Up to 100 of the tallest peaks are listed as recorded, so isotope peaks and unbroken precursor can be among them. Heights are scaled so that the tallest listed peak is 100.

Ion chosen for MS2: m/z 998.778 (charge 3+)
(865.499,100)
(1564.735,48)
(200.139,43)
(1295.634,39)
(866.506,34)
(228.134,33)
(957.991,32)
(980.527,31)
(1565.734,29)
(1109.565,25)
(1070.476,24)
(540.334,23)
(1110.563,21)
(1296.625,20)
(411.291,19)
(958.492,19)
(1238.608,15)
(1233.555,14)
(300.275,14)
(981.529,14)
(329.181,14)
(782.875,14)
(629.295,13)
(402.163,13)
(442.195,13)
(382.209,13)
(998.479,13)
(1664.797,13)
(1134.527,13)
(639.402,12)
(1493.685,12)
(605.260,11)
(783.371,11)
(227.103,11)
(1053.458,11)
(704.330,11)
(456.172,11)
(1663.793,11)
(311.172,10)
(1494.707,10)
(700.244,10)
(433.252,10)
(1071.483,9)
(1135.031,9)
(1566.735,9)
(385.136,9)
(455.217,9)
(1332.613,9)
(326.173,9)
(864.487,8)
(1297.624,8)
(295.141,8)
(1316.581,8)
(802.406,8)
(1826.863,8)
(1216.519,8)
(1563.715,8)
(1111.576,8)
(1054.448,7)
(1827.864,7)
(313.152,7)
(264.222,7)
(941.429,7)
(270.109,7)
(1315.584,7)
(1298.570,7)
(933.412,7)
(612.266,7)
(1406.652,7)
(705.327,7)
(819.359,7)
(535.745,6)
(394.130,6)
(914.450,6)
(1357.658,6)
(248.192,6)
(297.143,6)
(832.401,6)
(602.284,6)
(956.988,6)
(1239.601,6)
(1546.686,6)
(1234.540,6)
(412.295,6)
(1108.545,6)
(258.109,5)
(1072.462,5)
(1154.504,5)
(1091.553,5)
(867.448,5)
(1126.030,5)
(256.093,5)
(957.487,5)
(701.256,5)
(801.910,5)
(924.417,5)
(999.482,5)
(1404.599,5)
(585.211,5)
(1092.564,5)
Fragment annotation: y(2) +LK(+4.03) = 264.222, y(3) +F = 411.291, y(4) +E = 540.334, y(5) +V = 639.402, y(7) +PE = 865.499, y(7)²⁺ = 433.252, y(8) +D = 980.527, y(9) +E = 1109.565, y(10) +E = 1238.608, y(11) +G = 1295.634, b(2) +NL = 228.134, b(3) +T = 329.181, b(6) +AND = 629.295, b(9) +PSQ = 941.429, b(10) +E = 1070.476, b(11) +Y = 1233.555, b(12) +V = 1332.613, y(9)-H2O = 1091.553, y(12)-H2O = 1406.652, y(12)-NH3²⁺ = 704.330, y(13)-H3PO4 = 1493.685, y(14)-H3PO4 = 1564.735, y(14)-H3PO4²⁺ = 782.875, y(15)-H3PO4 = 1663.793, y(15)-H3PO4²⁺ = 832.401, y(16)-H3PO4 = 1826.863, y(20)-H3PO4²⁺ = 1134.527, b(3)-H2O = 311.172, b(4)-H2O = 382.209, b(6)-NH3 = 612.266, b(9)-NH3 = 924.417, b(10)-NH3 = 1053.458, b(11)-NH3 = 1216.519, b(12)-NH3 = 1315.584, a(2) = 200.139, int. PE = 227.103, int. QE = 258.109, int. PSQ-H2O = 295.141, int. PSQ = 313.152, int. PEV = 326.173, int. TAND = 402.163, int. PSQE = 442.195, int. PEVE = 455.217, int. PEVEF = 602.284, int. PSQEY = 605.260, y(3) 13C = 412.295, y(14)-H3PO4²⁺ 13C = 783.371, y(7) 13C = 866.506, y(8) 13C = 981.529, b(10) 13C = 1071.483, y(9)-H2O 13C = 1092.564, y(9) 13C = 1110.563, y(9) 13C2 = 1111.576, y(20)-H3PO4²⁺ 13C = 1135.031, y(10) 13C = 1239.601, b(12)-NH3 13C = 1316.581, y(14)-H3PO4 13C = 1565.734, y(14)-H3PO4 13C2 = 1566.735, y(15)-H3PO4 13C = 1664.797, y(16)-H3PO4 13C = 1827.864
Assignment: NLTANDPSQEYVAS(+79.97)EGEEDPEVEFLK(+4.03) (99%)
Mods: phosphorylation on S14 and a SILAC label on K26; Molecular formula: C125H185[2H]4N30O53P; Theoretical neutral mass: 2993.3005 Da; Intensity explained: 74%; Taxon: Homo sapiens; Precursor neutral mass: 2993.312 Da; Order not shown by the fragments: N1-L2, A4-D6, P7-Q9, A13-E15, P20-E21, L25-K26

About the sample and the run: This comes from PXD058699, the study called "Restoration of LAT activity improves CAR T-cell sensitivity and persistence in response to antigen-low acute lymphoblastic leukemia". The sample was taken from Homo sapiens. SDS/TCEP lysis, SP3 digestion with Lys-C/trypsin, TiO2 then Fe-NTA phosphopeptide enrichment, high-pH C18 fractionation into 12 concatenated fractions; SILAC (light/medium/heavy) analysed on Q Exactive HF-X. The protease used was trypsin. Instrument and fragmentation method: Q Exactive HF-X, HCD.